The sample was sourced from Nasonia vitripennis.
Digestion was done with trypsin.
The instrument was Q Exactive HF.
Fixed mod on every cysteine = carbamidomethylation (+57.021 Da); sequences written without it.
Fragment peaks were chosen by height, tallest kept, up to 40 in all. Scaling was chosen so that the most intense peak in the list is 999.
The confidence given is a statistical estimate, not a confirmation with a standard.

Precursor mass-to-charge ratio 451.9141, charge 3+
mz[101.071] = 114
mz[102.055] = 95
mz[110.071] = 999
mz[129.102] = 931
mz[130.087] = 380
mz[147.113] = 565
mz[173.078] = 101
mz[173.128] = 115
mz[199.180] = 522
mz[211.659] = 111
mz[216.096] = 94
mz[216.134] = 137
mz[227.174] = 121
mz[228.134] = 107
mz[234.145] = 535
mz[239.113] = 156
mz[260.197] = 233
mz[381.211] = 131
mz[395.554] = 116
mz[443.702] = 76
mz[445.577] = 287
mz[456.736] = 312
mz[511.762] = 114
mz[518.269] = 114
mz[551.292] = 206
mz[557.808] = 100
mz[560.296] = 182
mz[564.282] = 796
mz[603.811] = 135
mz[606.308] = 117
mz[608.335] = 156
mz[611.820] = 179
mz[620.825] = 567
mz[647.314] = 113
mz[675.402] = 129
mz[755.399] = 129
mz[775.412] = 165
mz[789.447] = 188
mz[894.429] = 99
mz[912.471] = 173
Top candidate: ILSQHKEHFSK (0.99)
Chemical formula: C61H96N18O17
Theoretical neutral mass: 1352.7201 Da
Mass error: +0.3 ppm
Bonds covered: 9 of 10
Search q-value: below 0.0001
Protein: T-complex protein 1 subunit beta (A0A7M7LNN9)
Protein positions: 170-180
Taxon: Nasonia vitripennis
Peak assignments: Q immonium = 101.071, E immonium = 102.055, H immonium = 110.071, y1-H2O = 129.102, y1-NH3 = 130.087, y1 = 147.113, a2 = 199.180, internal SQ = 216.096, y2-H2O = 216.134, b2 = 227.174, y2 = 234.145, y3 = 381.211, y7^2 = 456.736, y8-H2O^2 = 511.762, y4 = 518.269, y9^2 = 564.282, y10-H2O^2 = 611.820, y10^2 = 620.825, y5 = 647.314, y6 = 775.412, y7 = 912.471